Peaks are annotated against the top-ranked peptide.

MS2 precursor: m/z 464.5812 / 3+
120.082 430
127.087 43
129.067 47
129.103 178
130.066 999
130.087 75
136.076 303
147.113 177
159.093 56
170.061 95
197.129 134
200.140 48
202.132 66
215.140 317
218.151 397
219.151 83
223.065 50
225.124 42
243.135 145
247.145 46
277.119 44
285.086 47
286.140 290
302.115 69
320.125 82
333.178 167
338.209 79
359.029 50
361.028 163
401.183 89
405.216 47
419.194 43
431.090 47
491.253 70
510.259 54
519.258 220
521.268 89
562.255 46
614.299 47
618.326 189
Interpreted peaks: {"Imm-F": 120.08, "y1-H2O": 129.10, "y1-NH3": 130.09, "y1": 147.11, "Imm-W": 159.09, "y2-H2O": 200.14, "a2": 215.14, "y2": 218.15, "FV-CO internal": 219.15, "b2-H2O": 225.12, "b2": 243.14, "FV internal": 247.15, "IGD internal": 286.14, "WD internal": 302.12, "GDF internal": 320.13, "y3": 333.18, "b3-H2O": 338.21, "VWD internal": 401.18, "GDFV internal": 419.19, "b5-H2O": 510.26, "y4": 519.26, "y5": 618.33}
Ranking:
* EIIGDFVVWDAK [very strong, 99%]
Elemental formula: C66H98N14O19 | Calculated mass: 1390.7133 Da | Intensity explained: 58% | Bond coverage: 6 of 11 | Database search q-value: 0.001 | Observed mass: 1390.722 Da | Order not shown by the fragments: E1-I2, I3-V7

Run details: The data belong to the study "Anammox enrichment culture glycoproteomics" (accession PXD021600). Organisms in this study: Candidatus Kuenenia stuttgartensis and Candidatus Brocadia sapporoensis. Conditions of this sample: material: enrichment culture biomass. Peptides were produced with trypsin as the protease. Spectra were recorded on Q Exactive using HCD fragmentation.